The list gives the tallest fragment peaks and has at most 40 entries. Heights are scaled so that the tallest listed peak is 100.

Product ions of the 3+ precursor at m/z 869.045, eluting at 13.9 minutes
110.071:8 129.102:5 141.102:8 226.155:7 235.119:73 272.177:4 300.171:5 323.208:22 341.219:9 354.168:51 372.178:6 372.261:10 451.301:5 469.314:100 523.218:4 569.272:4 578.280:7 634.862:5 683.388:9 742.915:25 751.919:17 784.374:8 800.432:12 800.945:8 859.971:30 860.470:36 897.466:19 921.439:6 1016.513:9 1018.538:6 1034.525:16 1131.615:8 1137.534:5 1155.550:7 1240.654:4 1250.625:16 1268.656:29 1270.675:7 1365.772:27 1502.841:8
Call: IWC[Carbamidomethyl]KDDQNPHSSNIC[Carbamidomethyl]NISC[Propionamide]DK (outside chance, 35%)
Observed mass: 2604.113 Da
Assignments: imm. H (110.071), y1-H2O+ (129.102), a2+ (272.177), b2+ (300.171), y4+ (523.218)

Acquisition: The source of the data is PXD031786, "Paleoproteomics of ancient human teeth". Sample source (organism): Homo sapiens. Sample conditions: material: ancient tooth. The digest was prepared with trypsin. Measured on Orbitrap Exploris 480.